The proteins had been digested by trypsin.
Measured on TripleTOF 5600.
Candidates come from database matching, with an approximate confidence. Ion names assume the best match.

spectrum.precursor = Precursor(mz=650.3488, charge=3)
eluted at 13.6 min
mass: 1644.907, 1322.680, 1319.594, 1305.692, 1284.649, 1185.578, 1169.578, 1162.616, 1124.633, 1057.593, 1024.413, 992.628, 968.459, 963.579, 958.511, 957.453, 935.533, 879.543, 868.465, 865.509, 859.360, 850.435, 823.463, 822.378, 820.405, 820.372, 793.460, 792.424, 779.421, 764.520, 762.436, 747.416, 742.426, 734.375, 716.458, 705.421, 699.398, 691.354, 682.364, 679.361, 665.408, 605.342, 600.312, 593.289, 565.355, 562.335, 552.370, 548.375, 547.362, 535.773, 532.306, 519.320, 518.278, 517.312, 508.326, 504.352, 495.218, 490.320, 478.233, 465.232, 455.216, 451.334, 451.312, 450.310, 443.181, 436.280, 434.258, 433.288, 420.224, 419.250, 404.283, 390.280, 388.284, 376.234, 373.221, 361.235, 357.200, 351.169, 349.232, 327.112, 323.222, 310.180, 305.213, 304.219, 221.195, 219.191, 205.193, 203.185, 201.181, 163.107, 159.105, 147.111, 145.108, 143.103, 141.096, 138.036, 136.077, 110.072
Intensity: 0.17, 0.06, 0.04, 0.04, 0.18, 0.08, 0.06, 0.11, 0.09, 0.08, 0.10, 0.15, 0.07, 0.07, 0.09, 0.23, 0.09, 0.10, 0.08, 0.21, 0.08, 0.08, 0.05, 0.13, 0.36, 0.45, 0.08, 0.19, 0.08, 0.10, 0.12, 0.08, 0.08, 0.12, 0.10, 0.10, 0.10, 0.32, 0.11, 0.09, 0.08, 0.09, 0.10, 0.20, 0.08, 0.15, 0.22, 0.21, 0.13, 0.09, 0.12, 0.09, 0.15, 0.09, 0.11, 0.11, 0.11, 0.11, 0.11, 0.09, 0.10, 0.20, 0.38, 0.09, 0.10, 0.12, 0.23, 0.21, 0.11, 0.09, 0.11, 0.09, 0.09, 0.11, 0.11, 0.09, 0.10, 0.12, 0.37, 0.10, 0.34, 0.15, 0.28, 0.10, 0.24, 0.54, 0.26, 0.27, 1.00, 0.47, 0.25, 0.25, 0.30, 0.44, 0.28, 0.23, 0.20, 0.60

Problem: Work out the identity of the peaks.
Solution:
- y1+, 451.312
- y2+, 552.370
- y4+, 764.520
- y5+, 879.543
- y6+, 992.628
- y7++, 565.355
- b3+, 691.354
- b4+, 820.405
- b5+, 957.453
- b6++, 535.773
- b7+, 1185.578
- b7++, 593.289
- b8+, 1284.649
- imm(H), 110.072
- intact tag, 305.213

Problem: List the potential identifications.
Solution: [+304.2054]-QEEEHLDVLTK[+304.2054]
Match confidence: 0.98

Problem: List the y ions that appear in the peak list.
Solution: y1, y2, y4, y5, y6 and y7.